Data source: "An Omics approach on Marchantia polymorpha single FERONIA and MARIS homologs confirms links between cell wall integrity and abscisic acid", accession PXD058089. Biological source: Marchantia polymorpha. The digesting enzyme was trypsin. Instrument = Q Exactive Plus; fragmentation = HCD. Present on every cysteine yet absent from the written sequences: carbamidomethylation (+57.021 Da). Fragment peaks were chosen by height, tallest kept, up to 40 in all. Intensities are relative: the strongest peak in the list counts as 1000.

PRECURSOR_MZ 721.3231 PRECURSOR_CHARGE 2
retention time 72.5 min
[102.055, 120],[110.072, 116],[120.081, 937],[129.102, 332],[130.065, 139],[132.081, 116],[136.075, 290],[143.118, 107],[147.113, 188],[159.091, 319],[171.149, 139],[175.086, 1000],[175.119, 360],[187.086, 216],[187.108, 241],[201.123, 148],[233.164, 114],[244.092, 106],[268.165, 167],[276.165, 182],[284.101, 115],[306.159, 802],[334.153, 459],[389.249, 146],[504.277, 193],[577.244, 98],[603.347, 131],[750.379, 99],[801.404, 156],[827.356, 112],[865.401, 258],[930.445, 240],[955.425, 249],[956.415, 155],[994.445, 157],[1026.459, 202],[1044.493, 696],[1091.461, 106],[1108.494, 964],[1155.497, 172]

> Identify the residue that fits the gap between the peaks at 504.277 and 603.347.
Difference 99.070, in line with valine (V) (residue mass 99.068).

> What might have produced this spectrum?
FWNEDM[+15.9949]VDITR (99%)

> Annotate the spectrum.
175.12	y1
276.17	y2
389.25	y3
504.28	y4
603.35	y5
750.38	y6
865.40	y7
994.45	y8
1108.49	y9
334.15	b2
577.24	b4
801.40	y7-CH4SO
930.45	y8-CH4SO
1044.49	y9-CH4SO
1091.46	y9-NH3
306.16	a2
244.09	int. NE
102.06	imm(E)
120.08	imm(F)
159.09	imm(W)

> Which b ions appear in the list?
b2 and b4.

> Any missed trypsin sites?
No missed cleavages.

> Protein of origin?
Uncharacterized protein (AXG93_3911s1270, A0A176W4Q3), residues 157 to 167 (other genes whose proteins hold it: 1).